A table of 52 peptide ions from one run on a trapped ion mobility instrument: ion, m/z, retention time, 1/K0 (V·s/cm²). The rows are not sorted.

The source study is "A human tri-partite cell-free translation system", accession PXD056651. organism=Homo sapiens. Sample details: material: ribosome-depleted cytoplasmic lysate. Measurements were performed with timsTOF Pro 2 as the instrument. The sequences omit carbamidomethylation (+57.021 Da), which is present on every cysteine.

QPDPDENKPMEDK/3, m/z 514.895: 14.0 min, 1/K0 0.808
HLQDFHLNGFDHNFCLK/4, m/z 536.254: 69.3 min, 1/K0 0.861
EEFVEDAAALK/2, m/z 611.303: 56.3 min, 1/K0 0.919
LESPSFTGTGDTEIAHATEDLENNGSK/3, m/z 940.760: 70.6 min, 1/K0 1.040
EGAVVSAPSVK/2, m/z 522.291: 34.9 min, 1/K0 0.841
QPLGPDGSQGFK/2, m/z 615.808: 36.5 min, 1/K0 0.899
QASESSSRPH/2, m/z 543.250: 5.3 min, 1/K0 0.839
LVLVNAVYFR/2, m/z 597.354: 85.7 min, 1/K0 0.927
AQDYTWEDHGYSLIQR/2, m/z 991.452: 63.7 min, 1/K0 1.157
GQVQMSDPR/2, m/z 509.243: 18.6 min, 1/K0 0.849
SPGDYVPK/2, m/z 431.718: 27.4 min, 1/K0 0.767
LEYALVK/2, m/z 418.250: 48.0 min, 1/K0 0.784
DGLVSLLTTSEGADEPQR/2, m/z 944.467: 86.9 min, 1/K0 1.095
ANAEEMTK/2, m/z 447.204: 10.1 min, 1/K0 0.763
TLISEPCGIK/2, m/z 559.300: 49.1 min, 1/K0 0.883
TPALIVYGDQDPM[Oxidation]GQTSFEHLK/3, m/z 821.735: 71.9 min, 1/K0 0.978
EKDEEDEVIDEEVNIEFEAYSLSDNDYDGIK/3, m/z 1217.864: 101.6 min, 1/K0 1.116
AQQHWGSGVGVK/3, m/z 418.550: 22.2 min, 1/K0 0.707
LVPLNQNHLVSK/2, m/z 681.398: 42.2 min, 1/K0 0.994
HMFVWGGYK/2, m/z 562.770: 55.9 min, 1/K0 0.896
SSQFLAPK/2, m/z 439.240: 31.6 min, 1/K0 0.775
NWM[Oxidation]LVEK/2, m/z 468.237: 46.0 min, 1/K0 0.832
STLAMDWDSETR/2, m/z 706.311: 60.6 min, 1/K0 0.972
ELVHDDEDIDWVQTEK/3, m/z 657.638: 61.1 min, 1/K0 0.913
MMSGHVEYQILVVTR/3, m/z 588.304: 70.0 min, 1/K0 0.811
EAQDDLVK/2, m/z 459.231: 19.8 min, 1/K0 0.809
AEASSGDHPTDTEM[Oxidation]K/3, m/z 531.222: 8.9 min, 1/K0 0.806
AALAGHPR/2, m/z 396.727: 9.0 min, 1/K0 0.751
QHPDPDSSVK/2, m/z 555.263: 9.6 min, 1/K0 0.868
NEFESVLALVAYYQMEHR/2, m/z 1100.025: 104.5 min, 1/K0 1.355
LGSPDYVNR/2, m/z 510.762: 28.1 min, 1/K0 0.818
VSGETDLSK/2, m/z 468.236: 14.4 min, 1/K0 0.796
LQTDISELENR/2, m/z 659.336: 52.4 min, 1/K0 0.966
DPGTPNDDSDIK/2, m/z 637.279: 20.3 min, 1/K0 0.921
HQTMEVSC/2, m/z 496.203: 17.3 min, 1/K0 0.817
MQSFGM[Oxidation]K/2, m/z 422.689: 17.3 min, 1/K0 0.747
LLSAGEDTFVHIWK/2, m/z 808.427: 80.3 min, 1/K0 1.132
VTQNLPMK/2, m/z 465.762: 28.2 min, 1/K0 0.790
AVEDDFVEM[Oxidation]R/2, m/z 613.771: 41.8 min, 1/K0 0.893
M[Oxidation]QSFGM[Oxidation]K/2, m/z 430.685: 11.7 min, 1/K0 0.763
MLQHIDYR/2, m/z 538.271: 29.3 min, 1/K0 0.878
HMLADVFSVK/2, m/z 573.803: 65.0 min, 1/K0 0.914
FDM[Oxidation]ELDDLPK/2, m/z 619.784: 60.4 min, 1/K0 0.948
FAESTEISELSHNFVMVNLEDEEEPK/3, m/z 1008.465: 98.2 min, 1/K0 1.051
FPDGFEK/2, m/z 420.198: 42.3 min, 1/K0 0.732
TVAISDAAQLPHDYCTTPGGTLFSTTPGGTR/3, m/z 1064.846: 81.8 min, 1/K0 1.103
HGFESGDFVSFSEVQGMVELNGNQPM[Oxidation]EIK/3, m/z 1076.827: 96.1 min, 1/K0 1.038
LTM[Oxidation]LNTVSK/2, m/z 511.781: 27.3 min, 1/K0 0.835
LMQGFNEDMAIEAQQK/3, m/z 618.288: 66.7 min, 1/K0 0.875
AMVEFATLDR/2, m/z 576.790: 66.8 min, 1/K0 0.872
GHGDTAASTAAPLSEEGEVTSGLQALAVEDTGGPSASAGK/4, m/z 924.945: 84.2 min, 1/K0 1.068
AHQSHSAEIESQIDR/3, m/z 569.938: 18.5 min, 1/K0 0.856